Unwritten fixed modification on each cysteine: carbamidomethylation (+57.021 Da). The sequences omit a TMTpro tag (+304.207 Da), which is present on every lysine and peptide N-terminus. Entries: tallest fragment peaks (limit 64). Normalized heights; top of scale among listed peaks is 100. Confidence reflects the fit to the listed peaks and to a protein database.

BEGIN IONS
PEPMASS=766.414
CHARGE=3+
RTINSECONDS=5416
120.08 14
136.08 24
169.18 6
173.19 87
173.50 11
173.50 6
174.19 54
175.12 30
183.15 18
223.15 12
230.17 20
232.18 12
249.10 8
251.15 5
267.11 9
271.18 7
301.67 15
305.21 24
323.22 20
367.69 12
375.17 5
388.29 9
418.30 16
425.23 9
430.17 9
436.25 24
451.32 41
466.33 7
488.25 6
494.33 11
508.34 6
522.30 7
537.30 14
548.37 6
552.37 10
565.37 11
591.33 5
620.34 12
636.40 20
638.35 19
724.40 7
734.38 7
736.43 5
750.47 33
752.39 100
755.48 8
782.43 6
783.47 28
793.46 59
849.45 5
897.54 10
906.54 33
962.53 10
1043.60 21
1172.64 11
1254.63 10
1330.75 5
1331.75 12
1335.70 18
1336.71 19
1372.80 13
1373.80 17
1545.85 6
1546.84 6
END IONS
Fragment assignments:
ion	m/z
y1 +R	175.12
y6	736.43
y7 +G	793.46
y8 +I	906.54
y9 +H	1043.60
y9^2	522.30
y10 +E	1172.64
y11 +Y	1335.70
y13 +PI	1545.85
b1 +M	436.25
b2 +T	537.30
b3 +T	638.35
b4 +N	752.39
b5 +P	849.45
b6 +I	962.53
b8 +YE	1254.63
y2-NH3	271.18
b3-H2O	620.34
b4-H2O	734.38
a4	724.40
YEH internal	430.17
NPIY internal	488.25
immonium Y	136.08
whole tag	305.21
y11 13C	1336.71
y13 13C	1546.84
Interpretation: MTTNPIYEHIGYATLLR (confidence 0.99)
Elemental formula: C98[13C]7H166N24[15N]2O29S; Bonds covered: 12 of 16; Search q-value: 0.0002; From protein: Chimaerin (Chn2, A6K0U4); Residues: 147-163; Organism: Rattus norvegicus; Neutral mass: 2296.220 Da; Order taken from the database: Y12-L16

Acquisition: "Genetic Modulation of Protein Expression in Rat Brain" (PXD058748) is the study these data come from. Biological source: Rattus norvegicus. Experimental condition: material: whole brain. The proteins were cleaved with trypsin. Peptides were fragmented with HCD and the spectra were recorded on Orbitrap Fusion.